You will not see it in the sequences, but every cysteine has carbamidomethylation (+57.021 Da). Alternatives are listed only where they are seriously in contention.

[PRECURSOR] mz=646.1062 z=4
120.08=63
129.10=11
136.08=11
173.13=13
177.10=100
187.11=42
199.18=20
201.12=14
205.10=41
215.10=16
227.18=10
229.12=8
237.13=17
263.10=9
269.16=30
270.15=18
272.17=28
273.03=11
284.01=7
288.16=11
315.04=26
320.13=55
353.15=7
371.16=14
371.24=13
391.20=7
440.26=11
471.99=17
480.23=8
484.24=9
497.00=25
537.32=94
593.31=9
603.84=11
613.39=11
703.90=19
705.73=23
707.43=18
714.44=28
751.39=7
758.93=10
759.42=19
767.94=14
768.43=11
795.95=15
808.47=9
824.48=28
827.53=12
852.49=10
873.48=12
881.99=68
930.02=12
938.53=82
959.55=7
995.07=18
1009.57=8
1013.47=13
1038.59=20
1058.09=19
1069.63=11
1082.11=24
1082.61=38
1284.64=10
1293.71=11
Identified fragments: a2 177.10; y16++ 938.53; y15++ 881.99; Imm-F 120.08; b3 320.13; b2 205.10; y19++ isotope 1082.61; y14++ 824.48; y19++ 1082.11; y18++ 1038.59; y13-NH3++ 759.42; y12++ 703.90; y17++ 995.07; y13++ 767.94; SI internal 201.12; y15-NH3++ 873.48; y16-NH3++ 930.02; y10++ 603.84; y9 1069.63; y11 1293.71; y13-H2O++ 758.93
Best match: GFDVSSILDLQLSHN[Deamidated]QLTKVPRI (prob. 55%); else GFDVSSILDLQLSHNQ[Deamidated]LTKVPRI (prob. 30%)
Same sequence; the site is what is uncertain.
Species: Homo sapiens | Observed mass: 2580.396 Da

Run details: Organism(s): Homo sapiens. The data were collected using HCD fragmentation.